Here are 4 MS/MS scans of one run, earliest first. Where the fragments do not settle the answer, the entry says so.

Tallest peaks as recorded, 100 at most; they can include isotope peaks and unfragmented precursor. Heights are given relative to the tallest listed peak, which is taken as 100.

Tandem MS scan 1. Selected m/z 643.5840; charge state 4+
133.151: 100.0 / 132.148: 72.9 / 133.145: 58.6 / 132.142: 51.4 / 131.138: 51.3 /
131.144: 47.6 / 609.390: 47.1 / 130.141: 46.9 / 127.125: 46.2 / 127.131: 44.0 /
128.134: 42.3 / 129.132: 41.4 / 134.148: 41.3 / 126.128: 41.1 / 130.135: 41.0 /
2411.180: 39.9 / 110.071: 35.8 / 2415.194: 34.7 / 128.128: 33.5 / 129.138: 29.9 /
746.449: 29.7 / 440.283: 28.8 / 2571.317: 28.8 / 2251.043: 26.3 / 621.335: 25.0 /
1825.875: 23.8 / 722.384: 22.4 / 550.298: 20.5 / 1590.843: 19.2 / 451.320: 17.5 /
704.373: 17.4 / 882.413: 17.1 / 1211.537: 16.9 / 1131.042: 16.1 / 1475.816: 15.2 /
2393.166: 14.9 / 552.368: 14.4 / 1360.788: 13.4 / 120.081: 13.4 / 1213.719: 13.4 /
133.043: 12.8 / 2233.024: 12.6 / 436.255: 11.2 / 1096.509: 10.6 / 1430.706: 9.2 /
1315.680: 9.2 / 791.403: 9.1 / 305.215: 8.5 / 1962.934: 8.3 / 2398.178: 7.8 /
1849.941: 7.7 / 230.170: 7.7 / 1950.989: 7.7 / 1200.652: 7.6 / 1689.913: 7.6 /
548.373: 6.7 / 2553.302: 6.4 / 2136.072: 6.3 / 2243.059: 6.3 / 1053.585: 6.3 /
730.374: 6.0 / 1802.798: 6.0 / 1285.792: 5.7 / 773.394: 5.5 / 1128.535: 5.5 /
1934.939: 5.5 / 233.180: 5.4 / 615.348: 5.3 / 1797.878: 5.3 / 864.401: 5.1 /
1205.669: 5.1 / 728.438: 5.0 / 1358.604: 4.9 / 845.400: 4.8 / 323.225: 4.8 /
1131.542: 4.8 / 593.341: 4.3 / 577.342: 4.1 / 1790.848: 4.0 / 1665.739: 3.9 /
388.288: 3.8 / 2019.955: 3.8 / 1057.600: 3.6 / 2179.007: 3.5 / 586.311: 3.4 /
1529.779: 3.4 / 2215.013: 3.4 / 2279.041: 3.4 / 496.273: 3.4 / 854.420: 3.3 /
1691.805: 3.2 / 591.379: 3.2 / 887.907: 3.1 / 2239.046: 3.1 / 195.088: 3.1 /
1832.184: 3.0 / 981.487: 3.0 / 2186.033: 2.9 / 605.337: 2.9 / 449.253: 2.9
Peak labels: none
Best candidate: unidentified
Precursor neutral mass: 2570.307 Da

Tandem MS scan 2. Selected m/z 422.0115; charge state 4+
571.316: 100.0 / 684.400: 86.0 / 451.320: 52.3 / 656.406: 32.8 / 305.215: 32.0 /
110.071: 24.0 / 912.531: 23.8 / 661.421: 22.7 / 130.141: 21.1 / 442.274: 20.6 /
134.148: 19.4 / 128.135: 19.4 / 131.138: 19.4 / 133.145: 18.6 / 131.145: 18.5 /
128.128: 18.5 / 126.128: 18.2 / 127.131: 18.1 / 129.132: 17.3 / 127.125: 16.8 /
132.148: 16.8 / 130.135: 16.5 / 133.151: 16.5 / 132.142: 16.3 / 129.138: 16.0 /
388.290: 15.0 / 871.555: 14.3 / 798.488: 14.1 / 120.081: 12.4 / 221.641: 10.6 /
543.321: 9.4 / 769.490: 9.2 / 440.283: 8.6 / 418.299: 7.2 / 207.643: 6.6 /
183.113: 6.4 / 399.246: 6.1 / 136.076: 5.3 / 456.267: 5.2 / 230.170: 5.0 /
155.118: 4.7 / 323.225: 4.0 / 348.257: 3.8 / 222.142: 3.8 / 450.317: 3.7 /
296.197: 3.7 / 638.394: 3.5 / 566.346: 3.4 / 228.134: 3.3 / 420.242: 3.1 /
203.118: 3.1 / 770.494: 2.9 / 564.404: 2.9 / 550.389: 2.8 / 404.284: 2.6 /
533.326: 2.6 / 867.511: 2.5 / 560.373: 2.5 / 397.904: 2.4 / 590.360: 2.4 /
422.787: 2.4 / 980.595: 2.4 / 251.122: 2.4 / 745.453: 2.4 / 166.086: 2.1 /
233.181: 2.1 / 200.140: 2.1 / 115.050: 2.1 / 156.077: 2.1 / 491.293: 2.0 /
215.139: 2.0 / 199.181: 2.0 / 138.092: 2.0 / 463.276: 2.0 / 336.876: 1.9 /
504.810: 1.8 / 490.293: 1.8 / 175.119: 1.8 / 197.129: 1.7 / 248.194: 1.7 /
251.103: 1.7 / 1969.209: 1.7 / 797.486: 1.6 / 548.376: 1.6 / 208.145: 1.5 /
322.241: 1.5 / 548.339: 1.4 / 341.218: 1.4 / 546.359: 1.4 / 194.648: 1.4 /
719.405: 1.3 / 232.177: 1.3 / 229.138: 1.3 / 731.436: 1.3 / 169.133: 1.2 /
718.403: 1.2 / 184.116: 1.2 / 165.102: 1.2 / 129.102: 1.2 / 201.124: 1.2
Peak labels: none
Best candidate: unassigned
Precursor neutral mass: 1684.017 Da

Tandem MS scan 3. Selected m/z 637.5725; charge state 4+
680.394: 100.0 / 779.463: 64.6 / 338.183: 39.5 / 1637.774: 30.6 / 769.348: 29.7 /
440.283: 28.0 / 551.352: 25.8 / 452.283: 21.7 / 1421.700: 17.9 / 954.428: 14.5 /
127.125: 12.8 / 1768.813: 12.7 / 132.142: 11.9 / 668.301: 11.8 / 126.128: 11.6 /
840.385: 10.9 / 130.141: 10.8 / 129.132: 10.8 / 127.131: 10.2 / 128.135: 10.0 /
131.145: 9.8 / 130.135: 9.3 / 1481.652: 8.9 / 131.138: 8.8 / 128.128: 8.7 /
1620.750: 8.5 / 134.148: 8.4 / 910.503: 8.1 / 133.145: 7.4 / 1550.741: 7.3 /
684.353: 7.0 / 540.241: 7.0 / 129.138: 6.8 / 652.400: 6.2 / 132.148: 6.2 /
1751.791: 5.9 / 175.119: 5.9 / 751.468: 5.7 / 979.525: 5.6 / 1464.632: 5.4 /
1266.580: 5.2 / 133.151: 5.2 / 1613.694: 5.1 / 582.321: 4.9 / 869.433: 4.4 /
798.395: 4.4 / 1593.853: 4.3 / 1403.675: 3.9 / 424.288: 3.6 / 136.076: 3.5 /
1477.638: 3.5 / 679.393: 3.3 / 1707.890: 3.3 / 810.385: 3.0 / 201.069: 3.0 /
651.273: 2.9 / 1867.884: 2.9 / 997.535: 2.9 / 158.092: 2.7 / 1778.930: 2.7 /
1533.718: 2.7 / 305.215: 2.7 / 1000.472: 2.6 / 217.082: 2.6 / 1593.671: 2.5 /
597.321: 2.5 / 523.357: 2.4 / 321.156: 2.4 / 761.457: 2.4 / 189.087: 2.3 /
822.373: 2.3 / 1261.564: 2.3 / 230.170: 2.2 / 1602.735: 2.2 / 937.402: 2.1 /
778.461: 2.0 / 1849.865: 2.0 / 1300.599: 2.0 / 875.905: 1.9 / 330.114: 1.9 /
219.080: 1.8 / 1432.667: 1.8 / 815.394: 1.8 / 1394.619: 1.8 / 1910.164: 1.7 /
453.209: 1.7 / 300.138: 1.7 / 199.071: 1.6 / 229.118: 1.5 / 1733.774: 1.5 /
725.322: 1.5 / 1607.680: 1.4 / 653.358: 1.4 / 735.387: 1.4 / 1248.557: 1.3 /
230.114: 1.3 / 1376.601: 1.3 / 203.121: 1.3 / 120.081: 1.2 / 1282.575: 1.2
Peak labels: none
Best candidate: no peptide assigned
Precursor neutral mass: 2546.261 Da

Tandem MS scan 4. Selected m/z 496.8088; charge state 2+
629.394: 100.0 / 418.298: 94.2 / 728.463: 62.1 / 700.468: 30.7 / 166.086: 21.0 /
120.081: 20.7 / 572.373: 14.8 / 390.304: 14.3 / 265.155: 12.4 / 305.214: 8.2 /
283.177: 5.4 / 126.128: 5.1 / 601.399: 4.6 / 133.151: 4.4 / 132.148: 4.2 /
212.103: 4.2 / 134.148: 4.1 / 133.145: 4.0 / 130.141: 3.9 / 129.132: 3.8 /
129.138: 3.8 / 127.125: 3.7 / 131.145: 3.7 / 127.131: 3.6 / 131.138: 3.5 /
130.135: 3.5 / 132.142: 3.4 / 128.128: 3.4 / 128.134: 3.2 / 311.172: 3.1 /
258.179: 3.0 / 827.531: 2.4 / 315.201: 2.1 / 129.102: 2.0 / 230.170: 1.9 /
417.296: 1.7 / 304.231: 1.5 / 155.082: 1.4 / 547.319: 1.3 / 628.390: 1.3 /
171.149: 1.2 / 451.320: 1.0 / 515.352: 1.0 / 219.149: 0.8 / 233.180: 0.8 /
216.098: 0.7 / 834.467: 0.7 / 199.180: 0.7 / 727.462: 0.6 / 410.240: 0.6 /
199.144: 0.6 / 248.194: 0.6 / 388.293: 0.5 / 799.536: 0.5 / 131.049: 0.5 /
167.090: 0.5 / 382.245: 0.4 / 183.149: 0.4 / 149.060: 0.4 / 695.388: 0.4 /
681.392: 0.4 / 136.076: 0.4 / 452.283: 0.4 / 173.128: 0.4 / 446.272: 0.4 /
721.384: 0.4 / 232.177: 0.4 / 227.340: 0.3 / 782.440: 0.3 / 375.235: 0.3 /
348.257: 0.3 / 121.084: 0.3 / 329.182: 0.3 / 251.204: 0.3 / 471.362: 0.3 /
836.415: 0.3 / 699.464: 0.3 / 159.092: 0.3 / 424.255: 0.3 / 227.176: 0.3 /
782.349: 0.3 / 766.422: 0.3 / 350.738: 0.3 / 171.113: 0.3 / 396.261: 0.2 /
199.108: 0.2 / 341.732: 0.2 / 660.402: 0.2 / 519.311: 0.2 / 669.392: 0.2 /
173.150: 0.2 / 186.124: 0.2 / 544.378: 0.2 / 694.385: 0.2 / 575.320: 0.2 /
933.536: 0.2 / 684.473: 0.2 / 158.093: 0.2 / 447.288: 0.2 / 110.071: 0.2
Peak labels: none
Best candidate: not identified
Precursor neutral mass: 991.603 Da

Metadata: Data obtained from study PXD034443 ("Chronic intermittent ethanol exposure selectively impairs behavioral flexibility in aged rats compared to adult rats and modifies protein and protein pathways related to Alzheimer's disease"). The sample was prepared from Rattus norvegicus. Sample conditions: material: hippocampus; time: young adult (8 weeks old at start); tmt mix: ethanol gavage and water gavage rats; fraction: 11. Digestion was done with trypsin. Tandem mass spectra were obtained on Q Exactive HF.